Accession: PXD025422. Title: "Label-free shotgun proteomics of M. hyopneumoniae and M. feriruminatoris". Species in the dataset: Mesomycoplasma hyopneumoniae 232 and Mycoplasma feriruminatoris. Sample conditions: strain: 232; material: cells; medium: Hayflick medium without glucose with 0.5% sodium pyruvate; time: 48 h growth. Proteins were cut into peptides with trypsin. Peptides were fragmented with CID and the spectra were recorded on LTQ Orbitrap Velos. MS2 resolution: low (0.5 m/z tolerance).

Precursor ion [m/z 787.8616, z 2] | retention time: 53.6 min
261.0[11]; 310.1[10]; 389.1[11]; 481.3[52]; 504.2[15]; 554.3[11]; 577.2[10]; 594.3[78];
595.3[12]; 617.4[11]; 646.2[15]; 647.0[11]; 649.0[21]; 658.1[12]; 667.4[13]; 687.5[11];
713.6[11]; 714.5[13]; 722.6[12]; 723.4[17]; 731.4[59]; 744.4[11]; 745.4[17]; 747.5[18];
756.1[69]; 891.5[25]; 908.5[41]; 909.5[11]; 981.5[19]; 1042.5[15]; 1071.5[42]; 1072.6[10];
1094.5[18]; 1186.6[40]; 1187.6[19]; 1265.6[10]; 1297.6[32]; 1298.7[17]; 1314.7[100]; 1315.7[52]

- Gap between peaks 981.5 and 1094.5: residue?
  Gap: 113.0 | Match: leucine or isoleucine (L/I) | Residue mass: 113.1

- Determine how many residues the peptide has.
  Residues: 13.

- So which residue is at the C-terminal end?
  Residue: lysine (K).

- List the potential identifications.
  IM(+15.99)QDYQGELGNYK
Probability: 0.99

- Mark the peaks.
  261.0 = b2+; 310.1 = y2+; 389.1 = b3+; 481.3 = y4+; 504.2 = b4+; 594.3 = y5+; 595.3 = y5+ isotope; 649.0 = y11-H2O++; 658.1 = y11++; 667.4 = b5+; 723.4 = y6+; 731.4 = y12++; 891.5 = y8-NH3+; 908.5 = y8+; 909.5 = y8+ isotope; 981.5 = b8+; 1071.5 = y9+; 1072.6 = y9+ isotope; 1094.5 = b9+; 1186.6 = y10+; 1187.6 = y10+ isotope; 1265.6 = b11+; 1297.6 = y11-NH3+; 1298.7 = y11-NH3+ isotope; 1314.7 = y11+; 1315.7 = y11+ isotope

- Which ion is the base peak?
  m/z 1314.7 is y11+: the last 11 residues (QDYQGELGNYK), charge 1+.